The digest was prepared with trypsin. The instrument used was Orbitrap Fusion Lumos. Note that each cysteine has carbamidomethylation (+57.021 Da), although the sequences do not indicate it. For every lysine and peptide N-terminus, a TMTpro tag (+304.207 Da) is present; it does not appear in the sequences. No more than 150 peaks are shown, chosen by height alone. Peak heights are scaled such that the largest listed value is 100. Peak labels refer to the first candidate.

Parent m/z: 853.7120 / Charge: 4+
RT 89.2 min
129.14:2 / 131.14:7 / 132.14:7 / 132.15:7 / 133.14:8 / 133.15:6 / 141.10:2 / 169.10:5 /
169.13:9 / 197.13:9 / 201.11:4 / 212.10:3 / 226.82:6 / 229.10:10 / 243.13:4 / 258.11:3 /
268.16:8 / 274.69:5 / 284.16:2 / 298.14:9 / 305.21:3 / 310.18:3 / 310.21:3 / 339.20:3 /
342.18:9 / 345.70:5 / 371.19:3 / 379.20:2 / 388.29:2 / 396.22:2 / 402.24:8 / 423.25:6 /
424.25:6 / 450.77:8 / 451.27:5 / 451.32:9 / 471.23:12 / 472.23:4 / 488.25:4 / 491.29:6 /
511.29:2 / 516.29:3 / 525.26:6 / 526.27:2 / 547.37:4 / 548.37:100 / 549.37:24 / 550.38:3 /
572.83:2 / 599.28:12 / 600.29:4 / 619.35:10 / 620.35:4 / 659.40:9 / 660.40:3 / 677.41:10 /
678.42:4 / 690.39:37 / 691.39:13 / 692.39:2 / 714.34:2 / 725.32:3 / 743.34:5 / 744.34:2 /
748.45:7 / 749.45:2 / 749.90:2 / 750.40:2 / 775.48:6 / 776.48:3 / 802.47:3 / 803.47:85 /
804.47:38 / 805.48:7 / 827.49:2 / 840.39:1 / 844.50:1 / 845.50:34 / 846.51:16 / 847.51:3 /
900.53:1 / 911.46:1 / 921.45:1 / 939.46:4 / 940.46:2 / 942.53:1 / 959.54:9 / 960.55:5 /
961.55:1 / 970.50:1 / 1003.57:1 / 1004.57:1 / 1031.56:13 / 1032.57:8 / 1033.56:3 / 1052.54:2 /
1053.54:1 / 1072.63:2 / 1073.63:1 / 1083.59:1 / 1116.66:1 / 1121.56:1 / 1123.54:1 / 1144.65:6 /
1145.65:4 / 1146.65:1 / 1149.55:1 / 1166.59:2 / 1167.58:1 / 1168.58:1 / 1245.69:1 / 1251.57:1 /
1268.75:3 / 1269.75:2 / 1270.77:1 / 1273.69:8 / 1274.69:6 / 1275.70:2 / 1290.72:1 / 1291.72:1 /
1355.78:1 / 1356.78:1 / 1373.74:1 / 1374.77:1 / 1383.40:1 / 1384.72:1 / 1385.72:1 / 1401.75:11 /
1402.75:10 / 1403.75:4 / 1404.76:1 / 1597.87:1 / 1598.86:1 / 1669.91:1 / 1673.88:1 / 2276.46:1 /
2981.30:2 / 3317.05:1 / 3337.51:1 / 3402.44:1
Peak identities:
ion	m/z
y1	451.32
y2	548.37
y2^2+	274.69
y3	677.41
y4	748.45
y5	845.50
y5^2+	423.25
y6	959.54
y7	1072.63
y9	1268.75
y10	1355.78
b1	491.29
b2	619.35
b3	690.39
b4	803.47
b5	900.53
b6	1031.56
b7	1144.65
b8	1273.69
b9	1401.75
b11	1597.87
y3-18	659.40
y5-18	827.49
y6-17	942.53
b9-17	1384.72
a4	775.48
a6	1003.57
a8	1245.69
a9	1373.74
internal PA-28	141.10
internal PA	169.10
internal PV-28	169.13
internal PV	197.13
internal PM-28	201.11
internal NP	212.10
internal PM	229.10
internal LE	243.13
internal EQ	258.11
internal PVA	268.16
internal SPV	284.16
internal PAE	298.14
internal PVI	310.21
internal PVAA	339.20
internal LPM	342.18
internal LEQ	371.19
internal QPVA	396.22
internal PVIN	424.25
internal PMLE	471.23
internal PVAAGE	525.26
internal PMLEQ	599.28
cleaved tag	305.21
reporter ion	129.14
reporter ion	131.14
reporter ion	132.14
reporter ion	132.15
reporter ion	133.14
reporter ion	133.15
internal PMLE 13C	472.23
internal PVAAGE 13C	526.27
y2 13C	549.37
y2 13C2	550.38
internal PMLEQ 13C	600.29
b2 13C	620.35
y3-18 13C	660.40
y3 13C	678.42
b3 13C	691.39
b3 13C2	692.39
y4 13C	749.45
a4 13C	776.48
b4 13C	804.47
b4 13C2	805.48
y5 13C	846.51
y5 13C2	847.51
y6 13C	960.55
y6 13C2	961.55
a6 13C	1004.57
b6 13C	1032.57
b6 13C2	1033.56
y7 13C	1073.63
b7 13C	1145.65
b7 13C2	1146.65
y9 13C	1269.75
y9 13C2	1270.77
b8 13C	1274.69
b8 13C2	1275.70
y10 13C	1356.78
b9-17 13C	1385.72
b9 13C	1402.75
b9 13C2	1403.75
b9 13C3	1404.76
Peptide: WQALPMLEQPVAAGEMSPVINPAEPK
P(correct): 99%
Error: -1.1 ppm; Intensity explained: 88%; Neutral mass: 3410.819 Da